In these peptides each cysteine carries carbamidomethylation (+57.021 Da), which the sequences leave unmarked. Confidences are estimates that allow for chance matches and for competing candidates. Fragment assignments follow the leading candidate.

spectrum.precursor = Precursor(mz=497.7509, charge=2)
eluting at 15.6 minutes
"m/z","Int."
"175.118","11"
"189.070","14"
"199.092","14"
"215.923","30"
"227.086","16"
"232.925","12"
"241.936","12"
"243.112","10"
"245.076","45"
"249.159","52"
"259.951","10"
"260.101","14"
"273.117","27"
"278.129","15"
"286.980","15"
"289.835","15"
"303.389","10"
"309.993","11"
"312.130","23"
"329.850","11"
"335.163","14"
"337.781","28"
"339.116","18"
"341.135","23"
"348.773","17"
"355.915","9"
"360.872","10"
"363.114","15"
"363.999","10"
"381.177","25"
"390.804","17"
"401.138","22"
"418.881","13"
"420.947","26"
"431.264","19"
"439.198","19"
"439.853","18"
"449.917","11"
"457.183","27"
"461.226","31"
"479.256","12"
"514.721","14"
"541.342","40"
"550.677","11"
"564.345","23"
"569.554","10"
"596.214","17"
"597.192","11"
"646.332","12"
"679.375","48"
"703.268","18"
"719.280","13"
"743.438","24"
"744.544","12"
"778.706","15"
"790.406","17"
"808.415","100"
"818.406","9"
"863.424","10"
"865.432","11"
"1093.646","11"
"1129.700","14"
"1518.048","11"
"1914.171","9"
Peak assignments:
y1 +R: 175.118
y4 +LYI: 564.345
y5 +D: 679.375
y6 +E: 808.415
y6-H2O: 790.406
Proposed sequence: WEDLYIR
Conf.: 95%
Modified residues: none | Theoretical neutral mass: 993.4920 Da | Error: -4.8 ppm | Share of listed intensity explained: 16% | Cleavages seen: 4 of 6 | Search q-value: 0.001 | Protein match: Uncharacterized protein (VNG_0585H, Q9HRR0) | Species: Halobacterium salinarum | Observed mass: 993.487 Da

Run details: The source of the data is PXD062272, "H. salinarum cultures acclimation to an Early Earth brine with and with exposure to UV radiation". Taxonomy: Halobacterium salinarum NRC-1. The study tests whether acclimation of Halobacterium salinarum to Early Earth and Mars analogue brines changes cell envelope composition and affects how well envelope proteins survive UV irradiation in brine. Cell envelope extracts from control and brine-acclimated cultures were incubated in a chaotropic brine (E2), with or without UV exposure, and their proteins were profiled by LC-MS/MS. Proteins were digested with trypsin. The experiment used maXis as its mass spectrometer.